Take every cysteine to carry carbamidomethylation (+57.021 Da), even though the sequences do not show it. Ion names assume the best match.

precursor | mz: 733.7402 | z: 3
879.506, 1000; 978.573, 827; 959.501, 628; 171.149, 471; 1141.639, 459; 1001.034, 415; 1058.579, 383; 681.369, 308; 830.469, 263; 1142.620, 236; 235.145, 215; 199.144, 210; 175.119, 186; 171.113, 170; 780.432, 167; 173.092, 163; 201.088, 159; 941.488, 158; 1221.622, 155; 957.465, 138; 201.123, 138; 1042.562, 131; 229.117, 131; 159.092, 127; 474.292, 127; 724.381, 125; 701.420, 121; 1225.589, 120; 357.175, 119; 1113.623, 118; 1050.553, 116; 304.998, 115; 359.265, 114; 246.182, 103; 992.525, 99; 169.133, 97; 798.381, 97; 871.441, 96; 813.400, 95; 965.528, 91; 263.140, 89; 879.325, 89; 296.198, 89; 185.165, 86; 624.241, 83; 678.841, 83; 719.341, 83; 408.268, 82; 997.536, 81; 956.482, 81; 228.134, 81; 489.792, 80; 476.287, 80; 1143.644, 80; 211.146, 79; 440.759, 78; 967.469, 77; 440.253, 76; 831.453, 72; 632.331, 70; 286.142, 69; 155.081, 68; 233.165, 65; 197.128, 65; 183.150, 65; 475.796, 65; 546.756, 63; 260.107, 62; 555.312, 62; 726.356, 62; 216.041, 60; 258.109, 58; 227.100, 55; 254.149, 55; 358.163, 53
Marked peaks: y2+ +VK = 246.182, y3+ +L = 359.265, y4+ +D = 474.292, y6+ +NL = 701.420, y7+ +E = 830.469, y8+ +E = 959.501, y9+ +V = 1058.579, y10+ +Y = 1221.622, y17++ = 965.528, y18++ +A = 1001.034, y19++ +V = 1050.553, b2+ +VV = 199.144, b9+ = 879.506, b9++ = 440.253, b10+ +V = 978.573, b10++ = 489.792, b11+ +Y = 1141.639, y8-H2O+ = 941.488, y18-NH3++ = 992.525, a2+ = 171.149, int(VA) = 171.113, int(PL-CO) = 183.150, int(VE-CO) = 201.123, int(PL) = 211.146, int(NL) = 228.134, int(VE) = 229.117, int(VY-CO) = 235.145, int(VY) = 263.140, int(ADV) = 286.142, int(ENL) = 357.175, int(VEE) = 358.163, b9++ isotope = 440.759
Peptide: VVAGRPLADVYVEENLDLVK (0.99)
PTMs: none | Monoisotopic mass: 2198.1947 Da | Mass error: +1.9 ppm | Explained intensity: 62% | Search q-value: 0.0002 | Order taken from the database: G4-D9, N15-L16, V19-K20

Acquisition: Digest: trypsin. Fragmentation was carried out by HCD, with Q Exactive HF-X as the instrument.